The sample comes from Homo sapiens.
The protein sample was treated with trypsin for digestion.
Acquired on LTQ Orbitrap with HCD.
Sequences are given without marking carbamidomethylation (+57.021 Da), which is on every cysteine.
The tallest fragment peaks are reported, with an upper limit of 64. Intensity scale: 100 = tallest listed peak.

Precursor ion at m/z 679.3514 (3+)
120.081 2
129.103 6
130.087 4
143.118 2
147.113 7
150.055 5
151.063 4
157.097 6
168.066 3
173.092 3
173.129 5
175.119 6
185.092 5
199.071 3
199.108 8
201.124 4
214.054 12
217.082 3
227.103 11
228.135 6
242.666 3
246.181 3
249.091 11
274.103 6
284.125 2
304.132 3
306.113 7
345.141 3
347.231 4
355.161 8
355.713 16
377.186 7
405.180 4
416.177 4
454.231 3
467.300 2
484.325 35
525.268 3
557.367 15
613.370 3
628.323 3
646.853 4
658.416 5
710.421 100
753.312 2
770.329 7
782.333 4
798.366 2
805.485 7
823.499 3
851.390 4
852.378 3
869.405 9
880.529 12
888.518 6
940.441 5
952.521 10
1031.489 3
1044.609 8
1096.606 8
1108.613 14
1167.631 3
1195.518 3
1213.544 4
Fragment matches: 175.12 y1 +R; 484.33 y4 +PVL; 242.67 y4^2; 613.37 y5 +E; 710.42 y6 +P; 355.71 y6^2; 823.50 y7 +L; 880.53 y8 +G; 1096.61 y10 +SE; 1167.63 y11 +A; 173.09 b2 +AT; 416.18 b4 +EN; 770.33 b7 +PEQ; 869.41 b8 +V; 940.44 b9 +A; 1213.54 b12 +SEG; 467.30 y4-NH3; 805.49 y7-H2O; 284.13 b3-H2O; 753.31 b7-NH3; 851.39 b8-H2O; 852.38 b8-NH3; 1195.52 b12-H2O; 199.07 internal SE-H2O; 199.11 internal PE-CO; 217.08 internal SE; 227.10 internal PE; 228.14 internal QV; 274.10 internal SEG; 345.14 internal TEN; 355.16 internal PEQ; 454.23 internal PEQV; 525.27 internal PEQVA
Peptide call: ATENPEQVASEGLPEPVLR
Chance of being right: 99%
Modified residues: none | Source protein: Large ribosomal subunit protein uL4m (MRPL4, Q9BYD3) | Organism: Homo sapiens | Measured neutral mass: 2035.032 Da
Further peaks fit a co-eluting peptide: TM[+15.9949]GVM[+15.9949]FTPLTVK/2 at m/z 678.85, with 147.11 y1; 246.18 y2; 249.09 b2; 306.11 b3; 347.23 y3; 405.18 b4; 557.37 y5; 658.42 y6; 952.52 y8; 1108.61 y10